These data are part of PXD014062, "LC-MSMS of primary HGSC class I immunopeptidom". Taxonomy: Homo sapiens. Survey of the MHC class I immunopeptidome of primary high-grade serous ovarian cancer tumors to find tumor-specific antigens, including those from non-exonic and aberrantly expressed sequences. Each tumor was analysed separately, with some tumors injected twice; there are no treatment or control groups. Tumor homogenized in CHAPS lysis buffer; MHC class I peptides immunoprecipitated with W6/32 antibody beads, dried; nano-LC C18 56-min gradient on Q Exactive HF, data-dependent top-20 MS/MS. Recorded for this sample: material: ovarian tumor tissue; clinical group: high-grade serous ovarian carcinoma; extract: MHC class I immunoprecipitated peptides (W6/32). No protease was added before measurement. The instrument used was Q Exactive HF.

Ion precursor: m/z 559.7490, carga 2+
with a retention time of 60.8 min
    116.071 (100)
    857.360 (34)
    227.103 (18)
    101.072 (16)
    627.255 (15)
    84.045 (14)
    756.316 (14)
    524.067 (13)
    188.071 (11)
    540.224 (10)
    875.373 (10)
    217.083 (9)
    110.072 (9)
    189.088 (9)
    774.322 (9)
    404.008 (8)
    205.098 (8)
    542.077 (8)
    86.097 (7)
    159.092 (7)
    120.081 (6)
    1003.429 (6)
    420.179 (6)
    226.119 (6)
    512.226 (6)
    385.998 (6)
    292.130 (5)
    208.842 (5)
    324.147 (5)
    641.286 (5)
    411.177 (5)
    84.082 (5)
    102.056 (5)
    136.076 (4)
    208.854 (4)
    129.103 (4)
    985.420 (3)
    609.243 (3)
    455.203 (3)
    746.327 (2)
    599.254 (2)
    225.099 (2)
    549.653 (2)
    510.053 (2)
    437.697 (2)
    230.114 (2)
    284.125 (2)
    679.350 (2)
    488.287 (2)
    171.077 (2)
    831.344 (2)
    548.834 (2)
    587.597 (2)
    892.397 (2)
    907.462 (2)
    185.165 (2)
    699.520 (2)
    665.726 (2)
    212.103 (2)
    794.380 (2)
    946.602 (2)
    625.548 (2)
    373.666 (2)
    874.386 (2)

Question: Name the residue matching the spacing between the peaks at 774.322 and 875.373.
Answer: Observed 101.051, residue mass 101.048, matched to threonine (T).

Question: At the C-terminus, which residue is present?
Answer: Proline (P)

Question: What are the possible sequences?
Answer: SEWHSFTQP, probability 99%

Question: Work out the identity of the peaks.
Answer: 84.045 imm E-H2O; 101.072 imm Q; 102.056 imm E; 110.072 imm H; 116.071 y1; 120.081 imm F; 159.092 imm W; 189.088 a2; 212.103 internal-TQ-H2O; 217.083 b2; 225.099 internal-HS; 226.119 y2-H2O; 227.103 y2-NH3; 230.114 internal-TQ; 324.147 internal-WH; 411.177 internal-WHS; 512.226 a4; 540.224 b4; 609.243 b5-H2O; 627.255 b5; 746.327 a6; 756.316 b6-H2O; 774.322 b6; 857.360 b7-H2O; 875.373 b7; 985.420 b8-H2O; 1003.429 b8

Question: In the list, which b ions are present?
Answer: b2, b4, b5, b6, b7 and b8.

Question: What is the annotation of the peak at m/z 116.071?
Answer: Ion y1 is the peak at m/z 116.071: the last residue (P), charge 1+.

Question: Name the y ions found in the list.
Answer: y1.

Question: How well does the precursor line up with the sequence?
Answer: Computed m/z 559.7487, giving +0.5 ppm error.